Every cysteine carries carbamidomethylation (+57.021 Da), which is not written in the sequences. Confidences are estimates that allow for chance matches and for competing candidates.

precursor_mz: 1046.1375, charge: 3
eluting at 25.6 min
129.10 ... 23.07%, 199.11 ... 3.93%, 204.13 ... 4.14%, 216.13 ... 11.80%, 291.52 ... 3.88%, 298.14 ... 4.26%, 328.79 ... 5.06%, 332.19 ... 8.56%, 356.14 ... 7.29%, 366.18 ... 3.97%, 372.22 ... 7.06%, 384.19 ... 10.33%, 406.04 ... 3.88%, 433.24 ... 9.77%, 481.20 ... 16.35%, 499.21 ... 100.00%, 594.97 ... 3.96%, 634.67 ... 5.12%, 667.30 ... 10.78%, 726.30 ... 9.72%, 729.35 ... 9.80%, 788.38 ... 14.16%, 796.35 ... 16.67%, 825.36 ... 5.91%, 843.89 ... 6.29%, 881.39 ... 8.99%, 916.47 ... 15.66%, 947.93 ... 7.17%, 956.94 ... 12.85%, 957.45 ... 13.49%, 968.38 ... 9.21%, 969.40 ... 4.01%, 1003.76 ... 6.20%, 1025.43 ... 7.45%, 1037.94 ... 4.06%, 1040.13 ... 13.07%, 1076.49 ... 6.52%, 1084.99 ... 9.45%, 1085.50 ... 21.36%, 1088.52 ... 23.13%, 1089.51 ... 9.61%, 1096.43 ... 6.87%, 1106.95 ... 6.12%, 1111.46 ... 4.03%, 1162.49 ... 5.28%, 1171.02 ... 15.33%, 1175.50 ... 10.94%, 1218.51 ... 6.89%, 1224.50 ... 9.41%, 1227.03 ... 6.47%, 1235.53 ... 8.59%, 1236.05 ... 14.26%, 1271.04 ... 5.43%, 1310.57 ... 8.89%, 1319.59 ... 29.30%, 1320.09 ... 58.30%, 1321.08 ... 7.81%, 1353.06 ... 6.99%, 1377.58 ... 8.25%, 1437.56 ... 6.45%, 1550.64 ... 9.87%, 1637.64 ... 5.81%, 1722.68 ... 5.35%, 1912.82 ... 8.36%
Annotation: 499.21 is b5, 1320.09 is y25^2+ 13C, 1319.59 is y25^2+, 1088.52 is y10, 129.10 is y1-H2O, 796.35 is b8, 481.20 is b5-H2O, 916.47 is y8, 1171.02 is y22^2+, 788.38 is y7, 1040.13 is prec-H2O^3+, 956.94 is y17^2+, 216.13 is int. SK, 667.30 is b7, 384.19 is b4, 433.24 is y4, 1224.50 is b13, 332.19 is y3, 356.14 is int. PEE, 947.93 is y17-H2O^2+, 1076.49 is y20-NH3^2+, 1227.03 is y23-NH3^2+, 843.89 is y15^2+, 298.14 is int. PAE, 204.13 is y2, 366.18 is b4-H2O, 199.11 is int. TP
Shortlist:
- (pyro)-QGSKDPAEGDGAQPEETPRDGDKPEETQGK | fairly confident
Mods: cyclisation to pyroglutamate on the N-terminus
Chemical formula: C127H198N38O55
Error: +1.3 ppm
Order taken from the database: Q1-K4, P6-A7, G9-Q13, P14-E15, E16-D20, G21-D22, P24-E26, G29-K30

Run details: Species of origin: Homo sapiens. Sample details: clinical group: histologically normal; time: adult; material: retina; extract: basic reversed-phase peptide fractionation; method: basic reversed-phase fractionation, LTQ Orbitrap Elite; fraction: 08. Fragmentation was done with HCD.